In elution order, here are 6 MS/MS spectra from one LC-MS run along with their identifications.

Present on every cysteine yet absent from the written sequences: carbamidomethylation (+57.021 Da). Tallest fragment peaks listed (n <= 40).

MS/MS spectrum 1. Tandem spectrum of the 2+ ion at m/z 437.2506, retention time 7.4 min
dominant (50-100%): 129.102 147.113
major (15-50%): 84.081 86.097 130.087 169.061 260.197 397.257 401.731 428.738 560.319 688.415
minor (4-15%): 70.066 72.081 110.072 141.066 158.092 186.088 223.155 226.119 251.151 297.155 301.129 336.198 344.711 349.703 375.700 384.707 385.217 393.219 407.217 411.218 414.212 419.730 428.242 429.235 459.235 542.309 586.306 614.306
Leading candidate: ANKYHIK (prob. 99%)
Fragment matches:
ion	m/z
immonium K-NH3	84.081
immonium L/I	86.097
immonium H	110.072
y1-H2O	129.102
y1-NH3	130.087
y1	147.113
a2	158.092
b2-NH3	169.061
b2	186.088
int. HI-CO	223.155
int. HI	251.151
y2	260.197
b3-NH3	297.155
int. YH	301.129
y5-NH3^2	336.198
y5^2	344.711
y6-NH3^2	393.219
y3	397.257
y6^2	401.731
int. YHI	414.212
precursor-H2O^2	428.242
precursor-NH3^2	428.738
b4-H2O	459.235
y4-H2O	542.309
y4	560.319
a5	586.306
b5	614.306
y5	688.415

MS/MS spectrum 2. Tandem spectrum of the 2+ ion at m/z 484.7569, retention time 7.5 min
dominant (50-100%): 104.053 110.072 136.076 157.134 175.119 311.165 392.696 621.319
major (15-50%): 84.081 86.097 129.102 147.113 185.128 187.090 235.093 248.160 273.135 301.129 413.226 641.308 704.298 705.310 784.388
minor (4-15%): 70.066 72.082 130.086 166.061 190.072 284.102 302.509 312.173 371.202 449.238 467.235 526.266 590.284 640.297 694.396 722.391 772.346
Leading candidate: AIYHATHR (prob. 99%)
Fragment matches:
ion	m/z
immonium L/I	86.097
immonium H	110.072
immonium Y	136.076
a2	157.134
y1	175.119
b2	185.128
int. YH-CO	273.135
int. YH	301.129
y5^2	311.165
y2	312.173
y6^2	392.696
y3	413.226
y7^2	449.238
b4-H2O	467.235
y5	621.319
y6	784.388

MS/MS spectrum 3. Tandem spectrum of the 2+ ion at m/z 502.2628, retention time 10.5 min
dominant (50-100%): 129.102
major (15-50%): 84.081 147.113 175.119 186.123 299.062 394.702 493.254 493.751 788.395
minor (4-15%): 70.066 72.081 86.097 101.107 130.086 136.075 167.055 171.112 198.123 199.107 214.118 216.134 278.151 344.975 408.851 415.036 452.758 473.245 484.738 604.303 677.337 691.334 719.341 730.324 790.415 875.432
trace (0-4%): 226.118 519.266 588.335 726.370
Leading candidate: KSPSTPQMK (prob. 90%)
Fragment matches:
ion	m/z
immonium P	70.066
immonium K-NH3	84.081
a1	101.107
y1-H2O	129.102
y1-NH3	130.086
y1	147.113
b2-H2O	198.123
b2-NH3	199.107
b2	216.134
y2	278.151
y7^2	394.702
precursor-H2O^2	493.254
precursor-NH3^2	493.751
y5	604.303
y6	691.334
b7	726.370
y7	788.395
y8	875.432

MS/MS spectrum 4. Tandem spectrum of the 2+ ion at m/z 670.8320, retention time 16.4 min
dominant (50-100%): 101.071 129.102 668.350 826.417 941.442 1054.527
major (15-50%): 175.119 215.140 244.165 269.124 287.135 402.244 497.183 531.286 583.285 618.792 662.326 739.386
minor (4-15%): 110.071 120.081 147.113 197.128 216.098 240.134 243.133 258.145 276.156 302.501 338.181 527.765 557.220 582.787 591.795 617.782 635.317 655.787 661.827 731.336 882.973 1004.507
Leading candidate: ASQLDSAHEVQR (prob. 99%)
Fragment matches:
ion	m/z
immonium Q	101.071
immonium H	110.071
y1	175.119
int. SQ	216.098
b3-H2O	269.124
b3	287.135
y3	402.244
y9^2	527.765
y4	531.286
y10-H2O^2	582.787
y10-NH3^2	583.285
y10^2	591.795
y11^2	635.317
precursor-H2O^2	661.827
precursor-NH3^2	662.326
y5	668.350
y6	739.386
y7	826.417
y8	941.442
y9	1054.527

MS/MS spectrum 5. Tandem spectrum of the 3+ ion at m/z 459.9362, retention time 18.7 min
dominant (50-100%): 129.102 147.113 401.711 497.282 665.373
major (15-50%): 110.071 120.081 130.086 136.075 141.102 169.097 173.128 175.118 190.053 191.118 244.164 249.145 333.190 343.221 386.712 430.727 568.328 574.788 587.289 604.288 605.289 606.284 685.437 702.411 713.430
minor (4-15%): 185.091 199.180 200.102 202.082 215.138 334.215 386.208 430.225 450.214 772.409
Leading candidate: RKVESLPAPQPR (prob. 90%)
Fragment matches:
ion	m/z
y1	175.118
y4^2	249.145
y6^2	333.190
y4	497.282
y6	665.373
a6	685.437
b6	713.430

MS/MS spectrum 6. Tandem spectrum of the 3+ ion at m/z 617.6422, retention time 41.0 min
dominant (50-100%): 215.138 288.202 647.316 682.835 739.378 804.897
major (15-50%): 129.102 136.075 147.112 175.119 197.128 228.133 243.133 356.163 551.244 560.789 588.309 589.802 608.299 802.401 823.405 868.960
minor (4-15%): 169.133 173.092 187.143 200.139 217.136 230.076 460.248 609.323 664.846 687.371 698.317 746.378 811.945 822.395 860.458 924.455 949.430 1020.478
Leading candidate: ELMLADANELHGRPER (prob. 90%)
Fragment matches:
ion	m/z
y1	175.119
a2	215.138
b2	243.133
b3-H2O	356.163
y10^2	589.802
y11^2	647.316
y12^2	682.835
y13^2	739.378
y14^2	804.897

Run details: The sample was sourced from Nasonia vitripennis. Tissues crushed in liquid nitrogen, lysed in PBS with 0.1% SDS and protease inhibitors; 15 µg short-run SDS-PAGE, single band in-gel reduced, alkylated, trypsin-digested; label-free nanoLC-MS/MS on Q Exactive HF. The enzyme used for digestion was trypsin. The instrument used was Q Exactive HF.